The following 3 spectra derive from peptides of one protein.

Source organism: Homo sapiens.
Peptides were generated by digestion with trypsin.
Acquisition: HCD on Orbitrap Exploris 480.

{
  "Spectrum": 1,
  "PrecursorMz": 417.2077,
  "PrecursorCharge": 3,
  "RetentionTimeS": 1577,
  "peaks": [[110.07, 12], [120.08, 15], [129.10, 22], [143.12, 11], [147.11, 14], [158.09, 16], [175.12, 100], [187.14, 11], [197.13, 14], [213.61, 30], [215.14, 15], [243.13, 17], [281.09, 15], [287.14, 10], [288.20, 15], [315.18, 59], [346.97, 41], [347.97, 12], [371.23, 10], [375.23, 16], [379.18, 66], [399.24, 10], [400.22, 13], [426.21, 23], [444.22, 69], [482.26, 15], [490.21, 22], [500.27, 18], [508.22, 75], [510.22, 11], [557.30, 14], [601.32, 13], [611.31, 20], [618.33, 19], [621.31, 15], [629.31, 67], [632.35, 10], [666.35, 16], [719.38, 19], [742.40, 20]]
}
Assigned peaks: y1 (175.12), y3 (379.18), y4 (508.22), b3 (371.23), b4 (500.27), b5 (629.31), b6 (742.40), y1-NH3 (158.09), y3-CH4SO (315.18), y4-CH4SO (444.22), y4-H2O (490.21), y5-CH4SO (557.30), b4-H2O (482.26), b5-H2O (611.31), a5 (601.32), internal LE-CO (215.14), internal LE (243.13)
Putative IDs:
1) KLEEELEGM(ox)R (very strong)

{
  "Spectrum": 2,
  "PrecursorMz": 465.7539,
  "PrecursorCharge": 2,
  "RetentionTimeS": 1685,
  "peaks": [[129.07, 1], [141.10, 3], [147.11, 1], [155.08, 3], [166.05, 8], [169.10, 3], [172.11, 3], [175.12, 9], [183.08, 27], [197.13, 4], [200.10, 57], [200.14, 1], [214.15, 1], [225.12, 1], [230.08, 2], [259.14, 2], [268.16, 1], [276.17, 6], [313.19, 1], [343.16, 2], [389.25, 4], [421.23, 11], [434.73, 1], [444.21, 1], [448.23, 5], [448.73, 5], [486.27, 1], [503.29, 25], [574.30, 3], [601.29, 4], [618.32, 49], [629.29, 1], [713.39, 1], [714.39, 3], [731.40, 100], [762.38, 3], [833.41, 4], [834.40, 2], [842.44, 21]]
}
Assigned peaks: y1 (175.12), y2 (276.17), y3 (389.25), y4 (503.29), y5 (618.32), y6 (731.40), b2 (200.10), b3 (313.19), y2-NH3 (259.14), y4-NH3 (486.27), y5-NH3 (601.29), y6-H2O (713.39), y7-NH3 (842.44), y7-H2O^2 (421.23), b2-NH3 (183.08), a2 (172.11), internal DN (230.08), internal IDN (343.16), internal DNLT (444.21)
Putative IDs:
1) AQIDNLTR (very strong)

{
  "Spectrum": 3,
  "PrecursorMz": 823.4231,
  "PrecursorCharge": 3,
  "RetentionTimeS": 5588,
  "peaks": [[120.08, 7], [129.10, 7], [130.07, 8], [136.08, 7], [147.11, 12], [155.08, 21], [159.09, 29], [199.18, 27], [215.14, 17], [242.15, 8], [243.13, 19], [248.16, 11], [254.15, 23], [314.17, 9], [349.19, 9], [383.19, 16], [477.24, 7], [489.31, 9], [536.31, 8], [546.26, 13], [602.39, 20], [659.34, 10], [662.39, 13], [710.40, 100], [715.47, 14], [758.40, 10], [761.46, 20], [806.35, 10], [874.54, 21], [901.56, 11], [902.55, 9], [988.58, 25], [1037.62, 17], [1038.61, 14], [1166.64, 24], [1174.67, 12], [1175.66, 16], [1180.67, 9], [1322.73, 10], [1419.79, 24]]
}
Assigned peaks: y1 (147.11), y2 (248.16), y4 (489.31), y5 (602.39), y6 (715.47), y7 (901.56), y8 (988.58), y9 (1174.67), b2 (243.13), b3 (314.17), b4 (477.24), y1-H2O (129.10), b7-H2O (806.35), a2 (215.14), imm Y (136.08), imm W (159.09), y9 M+1 (1175.66)
Putative IDs:
1) IEAYMDTLQTQWSWILQITK (very strong)
Likely interfering peptide: LIPGVEYLVSIIAMK, 2+, precursor 823.48. Ions: y3 (349.19), y6 (662.39), y7 (761.46), y13 (1419.79)

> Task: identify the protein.
Desmoplakin (DSP, P15924).